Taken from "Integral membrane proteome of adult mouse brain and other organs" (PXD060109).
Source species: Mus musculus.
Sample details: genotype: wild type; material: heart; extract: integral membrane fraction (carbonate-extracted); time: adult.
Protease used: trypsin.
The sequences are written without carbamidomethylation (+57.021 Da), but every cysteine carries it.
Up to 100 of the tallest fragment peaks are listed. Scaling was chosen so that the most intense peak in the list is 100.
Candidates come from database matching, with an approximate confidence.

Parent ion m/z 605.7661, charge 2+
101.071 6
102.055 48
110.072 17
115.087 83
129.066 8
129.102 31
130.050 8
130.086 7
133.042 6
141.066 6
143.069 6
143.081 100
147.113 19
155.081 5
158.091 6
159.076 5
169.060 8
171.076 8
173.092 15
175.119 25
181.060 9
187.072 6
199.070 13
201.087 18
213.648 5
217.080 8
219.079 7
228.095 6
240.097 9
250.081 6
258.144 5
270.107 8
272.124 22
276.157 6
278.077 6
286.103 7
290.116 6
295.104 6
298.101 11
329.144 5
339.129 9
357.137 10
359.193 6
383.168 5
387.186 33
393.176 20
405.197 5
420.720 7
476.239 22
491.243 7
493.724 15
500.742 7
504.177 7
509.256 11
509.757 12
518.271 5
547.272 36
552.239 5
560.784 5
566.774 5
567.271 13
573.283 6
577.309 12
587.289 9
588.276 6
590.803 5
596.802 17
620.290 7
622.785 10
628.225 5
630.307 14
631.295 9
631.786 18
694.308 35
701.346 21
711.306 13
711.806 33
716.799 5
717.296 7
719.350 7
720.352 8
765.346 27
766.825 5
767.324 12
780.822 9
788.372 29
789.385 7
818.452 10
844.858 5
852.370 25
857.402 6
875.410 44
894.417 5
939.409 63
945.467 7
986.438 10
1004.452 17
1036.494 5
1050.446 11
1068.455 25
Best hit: AAESSAM(+15.99)AAT(+27.99)EK
Conf.: 90%
PTMs: oxidation on M7 and formylation on T10; Error: -0.6 ppm; Intensity explained: 51%; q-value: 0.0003; From protein: NADH dehydrogenase [ubiquinone] 1 alpha subcomplex subunit 7 (Ndufa7, Q9Z1P6); Protein positions: 81-92; Organism: Mus musculus; Neutral mass: 1209.518 Da; Order not fixed by the main ion series: none
Peak identities: 147.113: y1, 276.157: y2, 405.197: y3, 476.239: y4, 547.272: y5, 694.308: y6, 765.346: y7, 852.370: y8, 939.409: y9, 1068.455: y10, 143.081: b2, 272.124: b3, 129.102: y1-H2O, 130.086: y1-NH3, 258.144: y2-H2O, 387.186: y3-H2O, 630.307: y6-CH4SO, 701.346: y7-CH4SO, 875.410: y9-CH4SO, 1004.452: y10-CH4SO, 1050.446: y10-H2O, 717.296: b8-H2O, 115.087: a2, 290.116: int AM(+15.99)A, 102.055: Imm-E